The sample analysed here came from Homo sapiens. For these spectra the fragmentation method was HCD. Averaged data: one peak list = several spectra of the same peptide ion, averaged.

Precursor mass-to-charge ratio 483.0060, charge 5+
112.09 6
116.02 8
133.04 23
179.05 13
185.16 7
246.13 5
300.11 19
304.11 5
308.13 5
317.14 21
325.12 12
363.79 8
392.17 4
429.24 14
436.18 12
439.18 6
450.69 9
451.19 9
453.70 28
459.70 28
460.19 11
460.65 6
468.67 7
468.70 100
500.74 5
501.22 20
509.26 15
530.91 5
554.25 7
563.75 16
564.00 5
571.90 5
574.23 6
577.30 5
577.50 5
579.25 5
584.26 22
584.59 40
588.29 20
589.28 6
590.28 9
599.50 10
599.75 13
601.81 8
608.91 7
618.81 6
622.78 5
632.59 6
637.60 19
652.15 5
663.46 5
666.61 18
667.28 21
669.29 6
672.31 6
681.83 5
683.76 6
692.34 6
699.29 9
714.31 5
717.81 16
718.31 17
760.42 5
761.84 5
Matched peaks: y13+++ isotope 584.59; a1+ 133.04; y13+++ 584.26; b2+ 317.14; y5+ 588.29; b4+ 501.22; y14+++ 637.60; b2-NH3+ 300.11; y15+++ 666.61; y11++ isotope 718.31; y11++ 717.81; y8++ 509.26; y7++ 429.24; y10++ 669.29; y9++ 589.28; int. C[Carbamidomethyl]C[Carbamidomethyl]RP 574.23; R-NH3 immonium 112.09; y12+++ 530.91; y8-NH3++ 500.74; y4++ 246.13; y3+ 392.17
Candidate: C[Carbamidomethyl]RPSC[Carbamidomethyl]C[Carbamidomethyl]RPC[Carbamidomethyl]C[Carbamidomethyl]C[Carbamidomethyl]LRPVC[Carbamidomethyl]GR, 99%
Mods: carbamidomethylation on C1, carbamidomethylation on C5, carbamidomethylation on C6, carbamidomethylation on C9, carbamidomethylation on C10, carbamidomethylation on C11 and carbamidomethylation on C16
Formula: C90H155N37O27S7
Backbone bonds with an ion: 13 of 17
Taxon: Homo sapiens